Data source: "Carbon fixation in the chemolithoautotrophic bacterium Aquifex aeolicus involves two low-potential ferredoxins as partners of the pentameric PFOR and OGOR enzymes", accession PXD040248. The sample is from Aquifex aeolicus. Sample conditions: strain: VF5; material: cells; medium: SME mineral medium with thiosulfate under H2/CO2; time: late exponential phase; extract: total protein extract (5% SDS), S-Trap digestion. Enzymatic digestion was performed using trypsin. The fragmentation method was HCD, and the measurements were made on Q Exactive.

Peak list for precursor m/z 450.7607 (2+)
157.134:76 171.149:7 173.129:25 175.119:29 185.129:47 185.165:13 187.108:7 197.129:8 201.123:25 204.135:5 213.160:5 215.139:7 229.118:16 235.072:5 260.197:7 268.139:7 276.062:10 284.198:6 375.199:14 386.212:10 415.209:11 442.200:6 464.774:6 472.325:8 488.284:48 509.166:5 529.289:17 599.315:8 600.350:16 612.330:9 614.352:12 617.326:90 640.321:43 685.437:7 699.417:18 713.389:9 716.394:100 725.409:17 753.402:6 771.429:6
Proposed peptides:
1. ALVELAER [firm]
Theoretical neutral mass: 899.5076 Da; Intensity explained: 62%; Organism: Aquifex aeolicus; Precursor neutral mass: 899.507 Da
Annotation: 157.134 a2 | 175.119 y1 | 185.129 b2 | 185.165 internal LV-28 | 201.123 internal VE-28 | 213.160 internal LV | 229.118 internal VE | 284.198 b3 | 375.199 y3 | 488.284 y4 | 599.315 y5-18 | 617.326 y5 | 716.394 y6